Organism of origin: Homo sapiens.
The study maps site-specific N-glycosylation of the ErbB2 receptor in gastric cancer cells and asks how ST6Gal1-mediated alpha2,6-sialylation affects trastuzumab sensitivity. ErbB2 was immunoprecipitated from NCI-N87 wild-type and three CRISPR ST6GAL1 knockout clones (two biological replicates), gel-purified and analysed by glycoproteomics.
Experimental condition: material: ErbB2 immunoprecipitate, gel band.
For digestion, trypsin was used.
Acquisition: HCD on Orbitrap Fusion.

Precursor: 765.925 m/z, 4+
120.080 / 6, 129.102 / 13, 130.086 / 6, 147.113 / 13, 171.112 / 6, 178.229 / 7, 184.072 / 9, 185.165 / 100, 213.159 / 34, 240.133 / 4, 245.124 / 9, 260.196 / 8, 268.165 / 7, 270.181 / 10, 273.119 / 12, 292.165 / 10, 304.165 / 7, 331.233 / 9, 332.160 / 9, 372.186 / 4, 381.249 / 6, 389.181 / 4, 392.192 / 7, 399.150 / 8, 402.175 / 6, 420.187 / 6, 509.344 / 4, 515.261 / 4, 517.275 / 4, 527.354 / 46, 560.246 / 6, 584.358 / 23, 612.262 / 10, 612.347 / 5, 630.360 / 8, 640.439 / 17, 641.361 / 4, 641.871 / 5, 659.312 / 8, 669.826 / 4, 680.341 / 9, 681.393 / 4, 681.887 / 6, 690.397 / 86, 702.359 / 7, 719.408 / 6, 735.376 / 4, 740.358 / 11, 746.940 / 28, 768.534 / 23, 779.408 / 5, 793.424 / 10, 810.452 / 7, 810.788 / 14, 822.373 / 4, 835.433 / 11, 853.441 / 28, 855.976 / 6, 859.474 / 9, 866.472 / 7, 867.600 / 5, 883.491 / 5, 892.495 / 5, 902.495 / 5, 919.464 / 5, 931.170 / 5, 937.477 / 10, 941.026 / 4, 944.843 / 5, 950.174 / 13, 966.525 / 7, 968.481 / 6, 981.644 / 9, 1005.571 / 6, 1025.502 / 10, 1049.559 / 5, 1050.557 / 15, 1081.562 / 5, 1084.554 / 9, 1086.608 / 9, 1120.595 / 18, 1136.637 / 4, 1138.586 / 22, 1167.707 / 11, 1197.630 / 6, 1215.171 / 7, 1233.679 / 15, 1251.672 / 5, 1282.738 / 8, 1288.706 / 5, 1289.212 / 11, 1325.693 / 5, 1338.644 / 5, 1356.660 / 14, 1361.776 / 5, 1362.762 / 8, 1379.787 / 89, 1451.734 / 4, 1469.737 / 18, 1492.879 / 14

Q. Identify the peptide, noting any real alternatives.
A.
* VLGSGAFGTVYKGIW[Dioxidation]IPDGENVKIPVAIK	0.90

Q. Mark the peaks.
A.
120.080 Imm-F
129.102 y1-H2O
130.086 y1-NH3
147.113 y1
171.112 LG internal
185.165 a2
213.159 b2
260.196 y2
268.165 PVA internal
270.181 b3
273.119 GSGA internal
292.165 YK internal
304.165 IW[Dioxidation]-CO internal
331.233 y3
332.160 IW[Dioxidation] internal
381.249 IPVA internal
389.181 GIW[Dioxidation] internal
399.150 PDGE internal
517.275 KGIW[Dioxidation] internal
527.354 y5
584.358 y11²⁺
612.262 PDGENV internal
640.439 y6
641.871 y12²⁺
681.393 y13-H2O²⁺
681.887 y13-NH3²⁺
690.397 y13²⁺
746.940 y14²⁺
768.534 y7
810.452 y22³⁺
810.788 y22³⁺+i
855.976 y15²⁺
859.474 y23³⁺
867.600 y8
931.170 y26³⁺
941.026 y17²⁺
950.174 y27³⁺
981.644 y9
1086.608 y19²⁺
1167.707 y11
1215.171 y22²⁺
1282.738 y12
1288.706 y23²⁺
1289.212 y23²⁺+i
1361.776 y13-H2O
1362.762 y13-NH3
1379.787 y13
1492.879 y14

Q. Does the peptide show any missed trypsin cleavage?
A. The chain stayed uncut after K12 and K23, which makes 2.

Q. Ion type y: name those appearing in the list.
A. y1, y2, y3, y5, y6, y7, y8, y9, y11, y12, y13, y14, y15, y17, y19, y22, y23, y26 and y27.